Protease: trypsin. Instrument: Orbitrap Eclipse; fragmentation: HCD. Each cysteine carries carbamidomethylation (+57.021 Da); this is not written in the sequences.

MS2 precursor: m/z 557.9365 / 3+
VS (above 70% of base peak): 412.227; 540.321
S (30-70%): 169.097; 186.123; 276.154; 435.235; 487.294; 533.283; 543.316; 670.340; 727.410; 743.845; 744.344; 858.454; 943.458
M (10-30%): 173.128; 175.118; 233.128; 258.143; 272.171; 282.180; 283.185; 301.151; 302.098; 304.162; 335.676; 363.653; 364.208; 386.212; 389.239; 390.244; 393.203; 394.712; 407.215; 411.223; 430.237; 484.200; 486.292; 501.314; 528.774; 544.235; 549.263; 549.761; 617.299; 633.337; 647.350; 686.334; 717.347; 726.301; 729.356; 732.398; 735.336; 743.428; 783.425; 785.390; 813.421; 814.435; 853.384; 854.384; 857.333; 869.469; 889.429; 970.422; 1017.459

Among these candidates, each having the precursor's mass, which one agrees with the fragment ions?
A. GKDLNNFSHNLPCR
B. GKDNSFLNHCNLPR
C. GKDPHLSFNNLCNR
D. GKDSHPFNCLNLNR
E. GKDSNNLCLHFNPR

GKDSNNLCLHFNPR, candidate E.

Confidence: confident
Marked peaks: 670.34 = y5 | 744.34 = y12^2 iso1 | 743.85 = y12^2 | 533.28 = y4 | 186.12 = b2 | 943.46 = y7 | 169.10 = b2-NH3 | 783.43 = y6 | 272.17 = y2 | 686.33 = y11^2 | 175.12 = y1 | 386.21 = y3 | 335.68 = y5^2 | 729.36 = b7 | 735.34 = y12-NH3^2 | 301.15 = b3 | 528.77 = y8^2